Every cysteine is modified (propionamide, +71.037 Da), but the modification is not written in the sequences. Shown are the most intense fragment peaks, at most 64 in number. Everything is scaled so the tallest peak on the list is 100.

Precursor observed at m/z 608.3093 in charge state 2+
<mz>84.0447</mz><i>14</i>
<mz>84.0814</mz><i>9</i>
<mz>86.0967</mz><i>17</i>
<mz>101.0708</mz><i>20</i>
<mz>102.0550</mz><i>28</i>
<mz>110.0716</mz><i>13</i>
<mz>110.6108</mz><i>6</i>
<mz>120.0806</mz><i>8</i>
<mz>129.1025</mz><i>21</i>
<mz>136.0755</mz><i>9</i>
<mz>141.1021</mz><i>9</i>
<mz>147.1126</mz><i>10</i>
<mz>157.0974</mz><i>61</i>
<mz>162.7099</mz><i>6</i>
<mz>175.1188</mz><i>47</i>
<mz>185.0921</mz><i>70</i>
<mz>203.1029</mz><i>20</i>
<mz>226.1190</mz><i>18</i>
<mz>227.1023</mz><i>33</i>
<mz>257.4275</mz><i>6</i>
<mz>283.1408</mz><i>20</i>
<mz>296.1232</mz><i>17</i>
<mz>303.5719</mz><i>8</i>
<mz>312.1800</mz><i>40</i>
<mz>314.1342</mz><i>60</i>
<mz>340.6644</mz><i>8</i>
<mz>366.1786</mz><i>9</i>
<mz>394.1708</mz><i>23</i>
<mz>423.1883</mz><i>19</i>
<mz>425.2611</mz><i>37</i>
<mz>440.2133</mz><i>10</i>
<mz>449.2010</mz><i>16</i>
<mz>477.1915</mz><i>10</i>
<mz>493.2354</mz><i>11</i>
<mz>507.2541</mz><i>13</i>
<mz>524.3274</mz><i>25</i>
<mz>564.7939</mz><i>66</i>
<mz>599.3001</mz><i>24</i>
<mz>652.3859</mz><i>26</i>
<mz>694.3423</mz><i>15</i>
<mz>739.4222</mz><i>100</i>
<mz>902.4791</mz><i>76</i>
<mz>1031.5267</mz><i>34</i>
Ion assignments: 84.0447 = imm Q-NH3; 86.0967 = imm L/I; 101.0708 = imm Q; 110.0716 = imm H; 136.0755 = imm Y; 157.0974 = a2+; 175.1188 = y1+; 185.0921 = b2+; 227.1023 = internal PQ[Deamidated]; 296.1232 = b3-H2O+; 312.1800 = y2+; 314.1342 = b3+; 425.2611 = y3+; 449.2010 = a4+; 477.1915 = b4+; 507.2541 = y8-H2O++; 524.3274 = y4+; 564.7939 = y9++; 599.3001 = precursor-H2O++; 652.3859 = y5+; 739.4222 = y6+; 902.4791 = y7+; 1031.5267 = y8+
Ranking: {"SPQ[Deamidated]YSQVIHR": "99%"}
Modifications: deamidation on Q3
Molecular formula: C53H82N16O17
Mass error: -0.3 ppm
Bond coverage: 9 of 9
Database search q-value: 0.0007
Neutral mass: 1214.604 Da
Residues the ladder does not order: none

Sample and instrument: The sample originates from Bos taurus. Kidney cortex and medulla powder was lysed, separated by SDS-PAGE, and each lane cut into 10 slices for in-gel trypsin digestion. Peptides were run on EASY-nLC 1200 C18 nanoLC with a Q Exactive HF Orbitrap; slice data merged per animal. The sample: strain: German Holstein; material: kidney cortex and medulla; medium: total mixed ration, 15% crude protein. Peptides were generated by digestion with trypsin. These spectra were measured on Q Exactive HF.